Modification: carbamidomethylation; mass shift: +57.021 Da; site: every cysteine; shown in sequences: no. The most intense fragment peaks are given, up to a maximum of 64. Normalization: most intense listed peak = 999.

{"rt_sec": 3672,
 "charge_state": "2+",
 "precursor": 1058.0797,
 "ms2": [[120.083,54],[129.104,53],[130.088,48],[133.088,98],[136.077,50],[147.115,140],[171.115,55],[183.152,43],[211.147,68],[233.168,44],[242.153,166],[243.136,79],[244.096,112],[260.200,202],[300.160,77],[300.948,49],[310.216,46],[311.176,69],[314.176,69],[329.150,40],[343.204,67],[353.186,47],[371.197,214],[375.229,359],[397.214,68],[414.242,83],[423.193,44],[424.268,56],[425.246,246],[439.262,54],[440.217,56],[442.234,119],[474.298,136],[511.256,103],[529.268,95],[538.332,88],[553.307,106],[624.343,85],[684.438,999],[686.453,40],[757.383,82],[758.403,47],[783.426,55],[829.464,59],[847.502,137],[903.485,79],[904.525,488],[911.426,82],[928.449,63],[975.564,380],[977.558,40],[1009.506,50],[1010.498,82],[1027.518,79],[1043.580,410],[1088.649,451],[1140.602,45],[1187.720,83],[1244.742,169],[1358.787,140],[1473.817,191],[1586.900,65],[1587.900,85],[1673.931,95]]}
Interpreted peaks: 147.115: y1 +K; 260.200: y2 +I; 375.229: y3 +D; 474.298: y4 +V; 684.438: y6 +PL; 847.502: y7 +Y; 904.525: y8 +G; 975.564: y9 +A; 1088.649: y10 +L; 1187.720: y11 +V; 1244.742: y12 +G; 1358.787: y13 +N; 1473.817: y14 +D; 1586.900: y15 +L; 1673.931: y16 +S; 242.153: b3 +AGL; 371.197: b4 +E; 442.234: b5 +A; 529.268: b6 +S; 757.383: b8 +LD; 928.449: b10 +NG; 1027.518: b11 +V; 1140.602: b12 +L; 129.104: y1-H2O; 130.088: y1-NH3; 353.186: b4-H2O; 511.256: b6-H2O; 624.343: b7-H2O; 911.426: b10-NH3; 1009.506: b11-H2O; 1010.498: b11-NH3; 343.204: a4; 414.242: a5; 171.115: internal GL; 183.152: internal PL-CO; 211.147: internal PL; 243.136: internal LE; 300.160: internal GLE; 310.216: internal PLV; 314.176: internal LEA; 425.246: internal PLVD; 538.332: internal PLVDI; 136.077: Imm-Y; 1587.900: y15 isotope
Leading candidate: AGLEASLDNGVLAGYPLVDIK
Match confidence: 90%
Calculated monoisotopic mass: 2114.1259 Da
Precursor mass error: +8.9 ppm
Intensity explained: 80%
Backbone bonds with an ion: 17 of 20
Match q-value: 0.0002
Protein: Elongation factor G (fusA, A0AAW9K0S9)
Residues: 543-563
Observed mass: 2114.145 Da

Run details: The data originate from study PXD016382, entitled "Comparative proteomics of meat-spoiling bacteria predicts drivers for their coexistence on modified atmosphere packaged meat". Sample conditions: material: bacterial cells; medium: meat simulation medium; time: exponential growth phase. Proteins were proteolysed with trypsin. Run on Q Exactive HF-X, fragmented with HCD.